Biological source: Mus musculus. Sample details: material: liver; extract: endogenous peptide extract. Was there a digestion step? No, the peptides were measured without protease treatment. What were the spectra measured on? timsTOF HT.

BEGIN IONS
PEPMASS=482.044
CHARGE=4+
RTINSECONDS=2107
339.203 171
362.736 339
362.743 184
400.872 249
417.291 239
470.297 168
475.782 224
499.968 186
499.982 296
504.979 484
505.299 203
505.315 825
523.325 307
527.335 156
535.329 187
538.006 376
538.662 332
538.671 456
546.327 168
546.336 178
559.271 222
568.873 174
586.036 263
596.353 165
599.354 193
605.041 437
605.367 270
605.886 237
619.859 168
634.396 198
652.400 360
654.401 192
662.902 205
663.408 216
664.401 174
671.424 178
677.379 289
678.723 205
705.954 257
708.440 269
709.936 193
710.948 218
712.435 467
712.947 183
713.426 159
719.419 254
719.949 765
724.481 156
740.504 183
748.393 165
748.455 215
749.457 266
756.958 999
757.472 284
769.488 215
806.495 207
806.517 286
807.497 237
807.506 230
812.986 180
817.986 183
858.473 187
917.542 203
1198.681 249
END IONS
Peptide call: (+42.01)-ASLVPLKEKKLMEVKLG, fairly high, 90%
Mods: acetylation on the N-terminus
Formula: C88H157N21O24S
Share of listed intensity explained: 24%
Cleavages seen: 5 of 16
Protein match: ATP synthase F(0) complex subunit f, mitochondrial (Atp5mf, P56135)
Location: 2-18
Organism: Mus musculus
Fragment ions:
504.979	y13^3
505.315	y13^3+i
523.325	y9^2
538.006	y14^3
605.367	b6-18
708.440	y12^2
748.455	y13-17^2
756.958	y13^2
806.495	y14^2
917.542	y8